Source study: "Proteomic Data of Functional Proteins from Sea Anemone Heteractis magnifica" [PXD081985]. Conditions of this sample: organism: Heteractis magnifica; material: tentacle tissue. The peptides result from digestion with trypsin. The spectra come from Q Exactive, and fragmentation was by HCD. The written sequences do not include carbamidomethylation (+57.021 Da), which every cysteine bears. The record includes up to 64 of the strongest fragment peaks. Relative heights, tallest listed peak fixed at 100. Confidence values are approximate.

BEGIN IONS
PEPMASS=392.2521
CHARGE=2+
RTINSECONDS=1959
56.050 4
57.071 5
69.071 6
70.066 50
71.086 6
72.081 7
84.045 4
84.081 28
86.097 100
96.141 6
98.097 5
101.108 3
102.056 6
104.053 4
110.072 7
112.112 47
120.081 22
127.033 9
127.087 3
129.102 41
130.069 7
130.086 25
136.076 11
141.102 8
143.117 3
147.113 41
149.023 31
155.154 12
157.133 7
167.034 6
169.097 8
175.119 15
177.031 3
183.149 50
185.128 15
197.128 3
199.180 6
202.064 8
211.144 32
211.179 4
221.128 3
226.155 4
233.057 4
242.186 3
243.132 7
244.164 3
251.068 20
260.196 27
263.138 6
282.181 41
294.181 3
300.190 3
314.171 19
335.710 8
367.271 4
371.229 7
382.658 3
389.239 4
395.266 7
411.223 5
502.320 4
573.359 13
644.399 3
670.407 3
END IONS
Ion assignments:
m/z 147.113: y(1)
m/z 260.196: y(2)
m/z 389.239: y(3)
m/z 573.359: y(5)
m/z 670.407: y(6)
m/z 335.710: y(6)++
m/z 211.144: b(2)
m/z 395.266: b(4)
m/z 129.102: y(1)-H2O
m/z 130.086: y(1)-NH3
m/z 242.186: y(2)-H2O
m/z 371.229: y(3)-H2O
m/z 183.149: a(2)
m/z 367.271: a(4)
m/z 157.133: IA-CO internal
m/z 185.128: IA internal
m/z 243.132: EI internal
m/z 282.181: PIA internal
m/z 314.171: IAE internal
m/z 411.223: PIAE internal
m/z 70.066: imm. P
m/z 84.045: imm. E-H2O
m/z 84.081: imm. K-NH3
m/z 86.097: imm. L/I
m/z 101.108: imm. K
m/z 102.056: imm. E
Matches:
1. LPIAEIK | 0.60
2. anything else | 0.40
Neutral mass: 782.490 Da